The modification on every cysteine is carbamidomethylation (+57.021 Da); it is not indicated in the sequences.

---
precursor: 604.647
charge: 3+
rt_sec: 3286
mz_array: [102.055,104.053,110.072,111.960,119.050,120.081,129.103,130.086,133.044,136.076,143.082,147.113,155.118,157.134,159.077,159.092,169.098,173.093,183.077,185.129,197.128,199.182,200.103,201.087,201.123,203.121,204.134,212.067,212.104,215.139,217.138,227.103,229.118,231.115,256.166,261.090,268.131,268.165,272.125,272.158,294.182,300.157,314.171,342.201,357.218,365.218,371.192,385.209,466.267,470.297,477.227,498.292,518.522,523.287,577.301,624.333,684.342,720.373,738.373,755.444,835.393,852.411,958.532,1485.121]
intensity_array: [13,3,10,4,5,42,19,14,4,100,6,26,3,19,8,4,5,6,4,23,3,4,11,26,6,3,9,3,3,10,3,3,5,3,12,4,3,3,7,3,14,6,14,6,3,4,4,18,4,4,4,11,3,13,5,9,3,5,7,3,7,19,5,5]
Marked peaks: 102.055 = imm(E), 120.081 = imm(F), 129.103 = y1-H2O, 130.086 = y1-NH3, 136.076 = imm(Y), 143.082 = int AA, 147.113 = y1, 157.134 = a2, 159.077 = int TG, 173.093 = int TA, 183.077 = int AE-H2O, 185.129 = b2, 201.087 = int AE, 201.123 = int ID-CO, 229.118 = int ID, 256.166 = b3, 272.125 = int AAE, 294.182 = y2, 300.157 = int IDA, 314.171 = int AEI, 342.201 = int IID, 365.218 = y3, 385.209 = b4, 466.267 = y4, 470.297 = a5, 498.292 = b5, 523.287 = y5, 624.333 = y6, 720.373 = y7-H2O, 738.373 = y7, 835.393 = y8-NH3, 852.411 = y8
Ranked matches:
  LAAEIIDAYNNTGTAFK - 0.65
  LAAELIDAYNNTGTAFK - 0.30
These differ only by I and L, which have the same mass.

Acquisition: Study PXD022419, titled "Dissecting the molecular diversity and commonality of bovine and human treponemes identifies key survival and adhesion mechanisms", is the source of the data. Sample conditions: organism: Treponema pedis; material: cell pellet. The digestion used trypsin. Instrument = Q Exactive.